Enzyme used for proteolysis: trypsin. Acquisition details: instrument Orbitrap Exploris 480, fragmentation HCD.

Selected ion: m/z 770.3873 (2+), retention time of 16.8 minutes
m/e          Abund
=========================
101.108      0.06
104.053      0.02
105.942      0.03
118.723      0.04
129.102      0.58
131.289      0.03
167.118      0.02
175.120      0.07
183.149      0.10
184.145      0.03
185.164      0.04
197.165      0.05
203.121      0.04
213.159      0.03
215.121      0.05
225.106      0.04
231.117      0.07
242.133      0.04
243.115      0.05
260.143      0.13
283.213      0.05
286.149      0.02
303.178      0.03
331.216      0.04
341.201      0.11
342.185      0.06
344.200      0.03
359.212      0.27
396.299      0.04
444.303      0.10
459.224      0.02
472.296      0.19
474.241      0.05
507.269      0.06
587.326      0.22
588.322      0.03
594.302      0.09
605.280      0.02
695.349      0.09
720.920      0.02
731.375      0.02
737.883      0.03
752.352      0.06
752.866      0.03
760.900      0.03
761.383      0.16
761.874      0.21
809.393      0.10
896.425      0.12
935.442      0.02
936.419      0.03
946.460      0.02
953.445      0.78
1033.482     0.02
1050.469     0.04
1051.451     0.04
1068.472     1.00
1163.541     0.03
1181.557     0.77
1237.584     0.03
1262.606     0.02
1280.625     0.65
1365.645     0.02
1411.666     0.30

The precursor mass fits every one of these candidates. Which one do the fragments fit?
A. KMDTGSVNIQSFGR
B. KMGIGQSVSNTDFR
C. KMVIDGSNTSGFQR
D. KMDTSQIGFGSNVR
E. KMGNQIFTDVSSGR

Select C (KMVIDGSNTSGFQR).

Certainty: 0.99
Identified fragments:
a1 101.108
Imm-M 104.053
y1 175.120
int VI-CO 185.164
int MV-CO 203.121
int VI 213.159
int MV 231.117
b2-H2O 242.133
b2-NH3 243.115
b2 260.143
y2-NH3 286.149
y2 303.178
a3 331.216
b3-H2O 341.201
b3-NH3 342.185
int MVI 344.200
b3 359.212
a4 444.303
b4 472.296
y4 507.269
b5 587.326
y5 594.302
y6 695.349
b7 731.375
prec-H2O++ 761.383
prec-NH3++ 761.874
y7 809.393
y8 896.425
y9-H2O 935.442
y9-NH3 936.419
b9 946.460
y9 953.445
y10-H2O 1050.469
y10-NH3 1051.451
y10 1068.472
y11-H2O 1163.541
y11 1181.557
b12 1237.584
y12-H2O 1262.606
y12 1280.625
b13 1365.645
y13 1411.666